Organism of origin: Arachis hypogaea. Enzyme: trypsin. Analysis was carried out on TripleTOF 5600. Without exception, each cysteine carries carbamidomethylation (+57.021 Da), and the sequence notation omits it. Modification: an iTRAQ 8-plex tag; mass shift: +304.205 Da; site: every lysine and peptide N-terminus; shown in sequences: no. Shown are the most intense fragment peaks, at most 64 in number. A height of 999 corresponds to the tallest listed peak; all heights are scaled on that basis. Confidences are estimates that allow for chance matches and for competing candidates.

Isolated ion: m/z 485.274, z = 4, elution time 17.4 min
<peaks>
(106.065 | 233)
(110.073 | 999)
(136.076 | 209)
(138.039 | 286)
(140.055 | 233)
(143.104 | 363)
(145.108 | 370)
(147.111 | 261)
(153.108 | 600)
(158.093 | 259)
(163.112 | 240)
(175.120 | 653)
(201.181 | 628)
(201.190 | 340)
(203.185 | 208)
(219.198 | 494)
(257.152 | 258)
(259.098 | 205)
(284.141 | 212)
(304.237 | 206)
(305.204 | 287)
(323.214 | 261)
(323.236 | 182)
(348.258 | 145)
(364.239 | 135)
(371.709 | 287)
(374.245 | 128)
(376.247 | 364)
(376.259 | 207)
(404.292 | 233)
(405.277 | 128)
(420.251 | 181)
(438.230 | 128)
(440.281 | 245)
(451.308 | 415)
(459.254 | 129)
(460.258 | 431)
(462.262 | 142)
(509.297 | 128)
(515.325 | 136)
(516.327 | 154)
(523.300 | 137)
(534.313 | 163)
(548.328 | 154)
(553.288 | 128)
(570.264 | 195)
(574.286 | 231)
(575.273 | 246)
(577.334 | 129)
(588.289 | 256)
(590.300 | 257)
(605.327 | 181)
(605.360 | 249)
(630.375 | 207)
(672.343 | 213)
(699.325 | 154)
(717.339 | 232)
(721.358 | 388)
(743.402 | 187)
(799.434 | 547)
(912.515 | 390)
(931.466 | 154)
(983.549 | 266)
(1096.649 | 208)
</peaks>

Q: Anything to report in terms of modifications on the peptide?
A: None.

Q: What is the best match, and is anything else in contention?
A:
1. AASAHGLALVAPDTSPR (prob. 0.90)

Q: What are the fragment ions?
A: 110.073 is immonium H; 175.120 is y1+; 799.434 is b6+; 460.258 is y4+; 912.515 is b7+; 376.247 is b1+; 371.709 is b5++; 983.549 is b8+; 158.093 is y1-NH3+; 605.360 is b4+; 575.273 is y5+; 672.343 is y6+; 1096.649 is b9+; 534.313 is b3+; 348.258 is a1+

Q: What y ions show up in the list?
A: y1, y4, y5 and y6.

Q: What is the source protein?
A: S-formylglutathione hydrolase (Ahy_A06g026813, A0A445CLS5), residues 75 to 91 (shared; other genes: 1).

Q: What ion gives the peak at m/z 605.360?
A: The signal at m/z 605.360 is annotated b4+: the first 4 residues (AASA), charge 1+.